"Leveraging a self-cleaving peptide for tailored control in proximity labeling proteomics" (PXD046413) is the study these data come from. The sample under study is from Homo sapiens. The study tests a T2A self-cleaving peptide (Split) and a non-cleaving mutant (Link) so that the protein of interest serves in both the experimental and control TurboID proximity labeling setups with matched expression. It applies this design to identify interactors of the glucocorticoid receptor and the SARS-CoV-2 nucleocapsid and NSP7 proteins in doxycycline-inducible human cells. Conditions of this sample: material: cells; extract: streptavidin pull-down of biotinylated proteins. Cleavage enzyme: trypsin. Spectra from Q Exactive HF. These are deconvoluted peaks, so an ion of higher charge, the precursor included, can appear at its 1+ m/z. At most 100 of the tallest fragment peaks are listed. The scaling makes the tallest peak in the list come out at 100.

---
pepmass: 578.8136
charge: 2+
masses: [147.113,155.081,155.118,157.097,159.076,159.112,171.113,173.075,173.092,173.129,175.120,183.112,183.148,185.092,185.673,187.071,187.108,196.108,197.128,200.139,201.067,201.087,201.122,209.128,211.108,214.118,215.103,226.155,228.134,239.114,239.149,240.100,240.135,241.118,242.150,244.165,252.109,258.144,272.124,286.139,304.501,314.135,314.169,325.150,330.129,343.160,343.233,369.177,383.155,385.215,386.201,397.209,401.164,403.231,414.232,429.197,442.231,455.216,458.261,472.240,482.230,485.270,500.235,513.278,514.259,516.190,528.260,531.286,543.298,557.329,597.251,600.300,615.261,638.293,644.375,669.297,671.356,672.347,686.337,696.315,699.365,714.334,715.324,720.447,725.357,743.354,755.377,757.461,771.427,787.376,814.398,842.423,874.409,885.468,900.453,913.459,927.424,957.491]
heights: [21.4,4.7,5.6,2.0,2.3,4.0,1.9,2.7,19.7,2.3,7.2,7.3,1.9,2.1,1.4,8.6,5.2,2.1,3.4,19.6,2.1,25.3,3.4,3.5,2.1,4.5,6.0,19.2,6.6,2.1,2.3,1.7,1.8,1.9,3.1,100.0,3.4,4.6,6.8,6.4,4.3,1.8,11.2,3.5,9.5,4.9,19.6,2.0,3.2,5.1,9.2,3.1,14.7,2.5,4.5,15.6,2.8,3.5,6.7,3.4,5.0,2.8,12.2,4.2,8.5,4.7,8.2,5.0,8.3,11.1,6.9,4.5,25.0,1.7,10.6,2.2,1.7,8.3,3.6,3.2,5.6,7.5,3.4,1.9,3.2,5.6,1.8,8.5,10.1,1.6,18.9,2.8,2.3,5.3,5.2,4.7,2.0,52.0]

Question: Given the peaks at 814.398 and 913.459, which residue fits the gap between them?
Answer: The separation is 99.061, consistent with valine (V) at residue mass 99.068.

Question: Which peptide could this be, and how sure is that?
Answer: AKGEVDVDVPK (very high, 99%)

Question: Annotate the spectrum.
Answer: 244.165: y2, 957.491: y9, 147.113: y1, 200.139: b2, 343.233: y3, 226.155: y2-H2O, 814.398: b8, 429.197: VDVD internal, 401.164: GEVD internal, 314.169: VDV internal, 557.329: y5, 771.427: y7, 330.129: DVD internal, 386.201: b4, 187.071: GE internal, 543.298: y10^2, 672.347: y6, 183.112: b2-NH3, 458.261: y4, 286.139: GEV internal, 215.103: VD internal, 699.365: b7, 885.468: a9, 900.453: y8, 187.108: VD-CO internal, 913.459: b9, 414.232: KGEV internal, 600.300: b6, 197.128: VP internal, 442.231: y8-NH3^2, 485.270: b5, 159.076: GE-CO internal, 239.149: b3-H2O, 369.177: b4-NH3, 240.135: b3-NH3